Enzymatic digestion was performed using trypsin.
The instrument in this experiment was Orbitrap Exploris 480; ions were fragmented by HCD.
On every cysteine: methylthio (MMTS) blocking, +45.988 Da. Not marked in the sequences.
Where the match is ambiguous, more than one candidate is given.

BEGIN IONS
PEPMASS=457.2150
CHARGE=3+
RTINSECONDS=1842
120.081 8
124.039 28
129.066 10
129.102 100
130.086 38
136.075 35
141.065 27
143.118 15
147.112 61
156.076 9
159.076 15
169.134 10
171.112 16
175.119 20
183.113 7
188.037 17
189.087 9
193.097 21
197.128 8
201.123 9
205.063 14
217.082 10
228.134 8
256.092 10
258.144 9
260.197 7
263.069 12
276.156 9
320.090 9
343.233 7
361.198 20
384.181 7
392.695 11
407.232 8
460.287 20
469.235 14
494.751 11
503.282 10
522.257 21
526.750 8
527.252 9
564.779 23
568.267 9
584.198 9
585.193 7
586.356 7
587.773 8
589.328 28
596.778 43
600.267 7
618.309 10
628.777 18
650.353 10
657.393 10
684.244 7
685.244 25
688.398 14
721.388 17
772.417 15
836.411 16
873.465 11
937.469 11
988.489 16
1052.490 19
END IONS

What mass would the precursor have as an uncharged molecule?
The neutral mass is 1368.623 Da, from (m/z − 1.00728) × 3.

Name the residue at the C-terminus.
Lysine, written K.

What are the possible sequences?
LGM[Oxidation]DTDAKDM[Oxidation]LK
Estimated probability: 0.99
Other contenders: none

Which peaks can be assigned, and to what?
129.102 [y(1)-H2O+]; 130.086 [y(1)-NH3+]; 143.118 [a(2)+]; 147.112 [y(1)+]; 171.112 [b(2)+]; 260.197 [y(2)+]; 320.090 [internal GM[Oxidation]D]; 343.233 [y(3)-CH4SO+]; 361.198 [y(6)++]; 407.232 [y(3)+]; 469.235 [y(8)++]; 494.751 [y(9)-CH4SO++]; 522.257 [y(4)+]; 526.750 [y(9)++]; 527.252 [y(9)++ isotope]; 568.267 [y(10)-CH4SO++]; 586.356 [y(5)-CH4SO+]; 596.778 [y(11)-CH4SO++]; 600.267 [y(10)++]; 628.777 [y(11)++]; 650.353 [y(5)+]; 657.393 [y(6)-CH4SO+]; 721.388 [y(6)+]; 772.417 [y(7)-CH4SO+]; 836.411 [y(7)+]; 873.465 [y(8)-CH4SO+]; 937.469 [y(8)+]; 988.489 [y(9)-CH4SO+]; 1052.490 [y(9)+]

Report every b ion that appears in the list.
b2.